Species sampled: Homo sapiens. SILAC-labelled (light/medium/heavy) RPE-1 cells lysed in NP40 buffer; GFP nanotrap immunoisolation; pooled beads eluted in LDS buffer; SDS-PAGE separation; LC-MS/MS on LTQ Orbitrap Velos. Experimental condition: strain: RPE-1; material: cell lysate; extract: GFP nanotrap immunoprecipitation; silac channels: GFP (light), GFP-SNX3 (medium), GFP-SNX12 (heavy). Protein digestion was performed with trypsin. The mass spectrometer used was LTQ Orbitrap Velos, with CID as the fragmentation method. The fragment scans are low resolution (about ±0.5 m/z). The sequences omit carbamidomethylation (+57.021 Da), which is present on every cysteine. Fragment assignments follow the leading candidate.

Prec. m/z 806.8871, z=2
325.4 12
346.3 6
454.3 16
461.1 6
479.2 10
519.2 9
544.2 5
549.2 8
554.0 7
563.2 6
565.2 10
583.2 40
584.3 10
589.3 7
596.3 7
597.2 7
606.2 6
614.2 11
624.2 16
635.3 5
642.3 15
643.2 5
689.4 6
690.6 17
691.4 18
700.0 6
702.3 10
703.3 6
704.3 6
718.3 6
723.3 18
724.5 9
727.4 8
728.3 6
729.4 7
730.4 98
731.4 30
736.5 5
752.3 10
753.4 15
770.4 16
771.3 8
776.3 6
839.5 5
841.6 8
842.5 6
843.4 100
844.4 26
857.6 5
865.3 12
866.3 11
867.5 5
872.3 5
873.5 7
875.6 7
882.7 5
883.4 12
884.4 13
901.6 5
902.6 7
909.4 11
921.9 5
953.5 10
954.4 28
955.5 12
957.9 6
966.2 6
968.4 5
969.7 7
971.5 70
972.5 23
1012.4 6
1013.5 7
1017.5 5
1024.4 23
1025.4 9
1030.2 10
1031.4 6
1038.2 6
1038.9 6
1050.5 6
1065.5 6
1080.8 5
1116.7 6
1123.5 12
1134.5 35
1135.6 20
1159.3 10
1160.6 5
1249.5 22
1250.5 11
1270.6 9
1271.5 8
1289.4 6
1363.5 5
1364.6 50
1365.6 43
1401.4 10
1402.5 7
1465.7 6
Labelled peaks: y4 454.3, y5 583.2, y6 730.4, y7 843.4, y8 971.5, y9 1134.5, y10 1249.5, y11 1364.6, y12 1465.7, b4 479.2, b5 642.3, b7 883.4, b9 1159.3, b11 1401.4, y5-H2O 565.2, y8-H2O 953.5, y8-NH3 954.4, b4-H2O 461.1, b5-H2O 624.2, b6-H2O 752.3, b7-H2O 865.3, b8-H2O 1012.4, b8-NH3 1013.5, b10-H2O 1270.6, a5 614.2, y5+i 584.3, b5+i 643.2, y6+i 731.4, y7+i 844.4, y8-NH3+i 955.5, y8+i 972.5, y9+i 1135.6, y10+i 1250.5, b10-H2O+i 1271.5, y11+i 1365.6, b11+i 1402.5
Peptide candidates:
#1 FTDDYQLFEELGK[+8.0142] (prob. 99%)
Chemical formula: C68[13C]6H105N13[15N]2O25
Intensity explained: 62%
Bond coverage: 10 of 12
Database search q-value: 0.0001
Organism: Homo sapiens
Observed mass: 1611.760 Da